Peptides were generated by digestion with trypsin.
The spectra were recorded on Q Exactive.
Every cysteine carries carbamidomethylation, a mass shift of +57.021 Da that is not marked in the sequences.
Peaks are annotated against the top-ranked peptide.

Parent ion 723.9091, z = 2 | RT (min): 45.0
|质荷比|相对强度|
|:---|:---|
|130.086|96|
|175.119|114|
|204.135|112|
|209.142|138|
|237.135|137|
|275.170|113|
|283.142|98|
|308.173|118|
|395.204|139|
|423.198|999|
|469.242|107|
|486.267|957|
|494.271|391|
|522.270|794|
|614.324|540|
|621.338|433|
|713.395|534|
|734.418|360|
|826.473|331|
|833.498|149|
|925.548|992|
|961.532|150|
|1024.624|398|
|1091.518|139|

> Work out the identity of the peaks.
204.135 is y2, 275.170 is y3, 486.267 is y5, 614.324 is y7, 713.395 is y8, 826.473 is y9, 925.548 is y10, 1024.624 is y11, 423.198 is b4, 522.270 is b5, 621.338 is b6, 734.418 is b7, 833.498 is b8, 961.532 is b10, 130.086 is y1-NH3, 469.242 is y5-NH3, 395.204 is a4, 494.271 is a5, 209.142 is internal-HV-CO, 237.135 is internal-HV, 283.142 is internal-APN, 308.173 is internal-GLH

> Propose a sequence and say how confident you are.
DGLHVVIVGAPNAGK, probability 99%

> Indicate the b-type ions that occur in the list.
b4, b5, b6, b7, b8 and b10.

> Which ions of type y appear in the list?
y2, y3, y5, y7, y8, y9, y10 and y11.